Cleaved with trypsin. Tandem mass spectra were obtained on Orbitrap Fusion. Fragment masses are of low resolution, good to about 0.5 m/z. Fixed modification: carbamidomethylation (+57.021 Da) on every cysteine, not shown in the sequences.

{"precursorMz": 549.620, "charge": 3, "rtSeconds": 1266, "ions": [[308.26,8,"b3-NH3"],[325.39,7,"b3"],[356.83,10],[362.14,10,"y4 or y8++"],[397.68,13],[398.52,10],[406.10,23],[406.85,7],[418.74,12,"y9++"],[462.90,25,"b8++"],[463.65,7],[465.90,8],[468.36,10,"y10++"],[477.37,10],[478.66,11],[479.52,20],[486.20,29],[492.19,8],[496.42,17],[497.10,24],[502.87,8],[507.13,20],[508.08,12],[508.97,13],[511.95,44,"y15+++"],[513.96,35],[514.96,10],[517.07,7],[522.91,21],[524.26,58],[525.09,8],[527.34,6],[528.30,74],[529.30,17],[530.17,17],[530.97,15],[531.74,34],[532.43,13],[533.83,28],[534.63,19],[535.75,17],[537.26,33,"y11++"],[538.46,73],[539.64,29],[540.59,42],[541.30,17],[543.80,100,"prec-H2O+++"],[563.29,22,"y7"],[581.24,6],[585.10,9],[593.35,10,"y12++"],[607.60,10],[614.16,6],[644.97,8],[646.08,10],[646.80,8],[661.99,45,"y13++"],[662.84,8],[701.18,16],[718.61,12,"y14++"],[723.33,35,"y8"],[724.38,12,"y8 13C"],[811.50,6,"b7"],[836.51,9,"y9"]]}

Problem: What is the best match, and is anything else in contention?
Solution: NPLHIHVICGGSGASK
Confidence: 99%

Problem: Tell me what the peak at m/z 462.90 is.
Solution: m/z 462.90 represents b8++, namely the first 8 residues (NPLHIHVI), charge 2+.

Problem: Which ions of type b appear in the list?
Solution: b3, b7 and b8.

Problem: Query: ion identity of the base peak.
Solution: m/z 543.80 corresponds to prec-H2O+++, i.e. the whole peptide after loss of water.